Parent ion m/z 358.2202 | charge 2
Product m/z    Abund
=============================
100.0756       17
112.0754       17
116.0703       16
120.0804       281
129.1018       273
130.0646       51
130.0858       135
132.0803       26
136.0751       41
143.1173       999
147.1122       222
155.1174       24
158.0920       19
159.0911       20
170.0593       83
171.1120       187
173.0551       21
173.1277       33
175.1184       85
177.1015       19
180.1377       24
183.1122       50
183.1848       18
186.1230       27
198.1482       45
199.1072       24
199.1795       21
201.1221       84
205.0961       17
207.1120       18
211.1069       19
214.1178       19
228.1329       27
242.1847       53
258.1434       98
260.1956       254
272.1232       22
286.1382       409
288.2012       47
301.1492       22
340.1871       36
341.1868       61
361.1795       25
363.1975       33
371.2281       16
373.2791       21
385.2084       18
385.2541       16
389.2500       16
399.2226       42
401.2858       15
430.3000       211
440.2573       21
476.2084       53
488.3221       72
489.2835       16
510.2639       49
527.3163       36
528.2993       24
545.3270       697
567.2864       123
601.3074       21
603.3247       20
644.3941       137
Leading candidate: AVDGLLK
Certainty: almost certain
PTMs: none; Formula: C32H58N8O10; Monoisotopic mass: 714.4276 Da; Matched intensity: 68%; Cleavages seen: 6 of 6; Precursor neutral mass: 714.426 Da
What each peak is: y1-H2O+ 129.1018 | y1-NH3+ 130.0858 | a2+ 143.1173 | y1+ 147.1122 | b2+ 171.1120 | int(DG) 173.0551 | y2-H2O+ 242.1847 | a3+ 258.1434 | y2+ 260.1956 | int(VDG) 272.1232 | b3+ 286.1382 | y3+ 373.2791 | int(VDGL) 385.2084 | int(DGLL) 399.2226 | y4+ 430.3000 | y5-H2O+ 527.3163 | y5-NH3+ 528.2993 | y5+ 545.3270 | y6+ 644.3941

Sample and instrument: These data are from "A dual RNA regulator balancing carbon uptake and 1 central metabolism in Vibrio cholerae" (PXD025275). Source organism: Vibrio cholerae O1 biovar El Tor str. N16961. Sample details: material: cell lysate immunoprecipitate; genotype: wild type with SPA-tagged vcdP over-expression plasmid; treatment: anti-FLAG pull-down; medium: LB; time: mid-log phase. Cleaved with trypsin. Mass spectrometer Q Exactive Plus, fragmentation HCD.